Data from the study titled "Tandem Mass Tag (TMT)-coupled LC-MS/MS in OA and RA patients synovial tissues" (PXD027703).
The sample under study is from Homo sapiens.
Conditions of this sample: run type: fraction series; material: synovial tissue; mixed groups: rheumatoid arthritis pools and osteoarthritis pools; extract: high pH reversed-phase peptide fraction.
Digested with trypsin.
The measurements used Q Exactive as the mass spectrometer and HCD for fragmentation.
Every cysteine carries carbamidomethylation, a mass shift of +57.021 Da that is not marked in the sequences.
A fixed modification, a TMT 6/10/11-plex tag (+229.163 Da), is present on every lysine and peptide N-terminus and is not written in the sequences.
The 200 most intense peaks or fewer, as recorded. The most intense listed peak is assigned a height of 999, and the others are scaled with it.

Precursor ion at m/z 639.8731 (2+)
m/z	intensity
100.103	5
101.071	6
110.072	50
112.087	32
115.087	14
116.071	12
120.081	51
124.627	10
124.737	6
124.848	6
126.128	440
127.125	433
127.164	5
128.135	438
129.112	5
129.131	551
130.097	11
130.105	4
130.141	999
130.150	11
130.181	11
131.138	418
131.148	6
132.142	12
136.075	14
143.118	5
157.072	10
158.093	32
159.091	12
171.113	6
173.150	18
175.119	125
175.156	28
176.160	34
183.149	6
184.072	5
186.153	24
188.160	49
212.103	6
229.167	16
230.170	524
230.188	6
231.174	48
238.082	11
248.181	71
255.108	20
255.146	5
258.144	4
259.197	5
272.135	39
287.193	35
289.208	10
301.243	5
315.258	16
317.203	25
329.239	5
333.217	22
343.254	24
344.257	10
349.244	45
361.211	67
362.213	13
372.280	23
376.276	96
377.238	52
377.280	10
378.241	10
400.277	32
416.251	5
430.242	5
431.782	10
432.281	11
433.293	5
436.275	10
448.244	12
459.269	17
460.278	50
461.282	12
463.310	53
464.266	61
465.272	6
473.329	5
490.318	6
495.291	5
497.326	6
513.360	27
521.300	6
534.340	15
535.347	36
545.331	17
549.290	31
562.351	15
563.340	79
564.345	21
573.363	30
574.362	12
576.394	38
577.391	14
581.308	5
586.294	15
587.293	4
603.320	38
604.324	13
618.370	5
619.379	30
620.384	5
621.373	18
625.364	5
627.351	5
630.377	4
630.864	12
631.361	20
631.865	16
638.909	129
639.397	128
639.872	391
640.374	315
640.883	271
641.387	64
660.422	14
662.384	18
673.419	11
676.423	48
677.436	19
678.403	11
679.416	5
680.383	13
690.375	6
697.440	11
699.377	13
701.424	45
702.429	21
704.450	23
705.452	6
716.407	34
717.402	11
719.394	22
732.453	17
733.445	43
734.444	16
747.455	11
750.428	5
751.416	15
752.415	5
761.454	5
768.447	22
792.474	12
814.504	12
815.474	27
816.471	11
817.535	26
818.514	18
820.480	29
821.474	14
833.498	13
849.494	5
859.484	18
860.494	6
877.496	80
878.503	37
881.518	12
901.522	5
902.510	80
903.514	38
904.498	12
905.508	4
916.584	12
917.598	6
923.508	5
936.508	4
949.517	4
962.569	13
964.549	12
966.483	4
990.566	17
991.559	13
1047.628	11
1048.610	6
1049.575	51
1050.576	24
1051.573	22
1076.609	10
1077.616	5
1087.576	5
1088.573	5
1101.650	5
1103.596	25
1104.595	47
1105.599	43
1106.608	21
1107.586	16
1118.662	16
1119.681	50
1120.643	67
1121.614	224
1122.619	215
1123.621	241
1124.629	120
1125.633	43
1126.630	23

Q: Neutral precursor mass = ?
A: Take the m/z, subtract 1.00728, multiply what remains by 2, and you get 1277.732 Da.

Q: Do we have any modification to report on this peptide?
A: Nope.

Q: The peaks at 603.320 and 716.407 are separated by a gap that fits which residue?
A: Difference 113.087, in line with leucine or isoleucine (L/I) (residue mass 113.084).

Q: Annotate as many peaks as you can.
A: 175.119 [y1], 459.269 [y4], 603.320 [y6], 716.407 [y7], 815.474 [y8], 902.510 [y9], 377.238 [b1], 464.266 [b2], 563.340 [b3], 676.423 [b4], 733.445 [b5], 820.480 [b6], 877.496 [b7], 158.093 [y1-17], 272.135 [y2-17], 586.294 [y6-17], 699.377 [y7-17], 545.331 [b3-18], 859.484 [b7-18], 349.244 [a1], 436.275 [a2], 535.347 [a3], 705.452 [a5], 630.864 [precursor-18^2+], 631.361 [precursor-17^2+], 639.872 [precursor^2+], 258.144 [LGS internal], 112.087 [R-17 immonium], 120.081 [F immonium], 230.170 [cleaved tag], 126.128 [reporter], 127.125 [reporter], 128.135 [reporter], 129.131 [reporter], 130.141 [reporter], 131.138 [reporter], 131.148 [reporter], 132.142 [reporter M+1], 231.174 [cleaved tag M+1], 378.241 [b1 M+1], 465.272 [b2 M+1], 564.345 [b3 M+1], 587.293 [y6-17 M+1], 604.324 [y6 M+1], 631.865 [precursor-17^2+ M+1], 640.374 [precursor^2+ M+1], 734.444 [b5 M+1], 816.471 [y8 M+1], 860.494 [b7-18 M+1], 878.503 [b7 M+1], 903.514 [y9 M+1]

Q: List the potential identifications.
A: FSVLGSGLNR, 0.99

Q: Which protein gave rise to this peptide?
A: Immunoglobulin lambda variable 9-49 (IGLV9-49, A0A0B4J1Y8), residues 86 to 95.

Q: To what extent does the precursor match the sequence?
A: Using the theoretical m/z of 639.8720, one obtains an error of +1.7 ppm.

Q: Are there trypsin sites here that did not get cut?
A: Count: 0.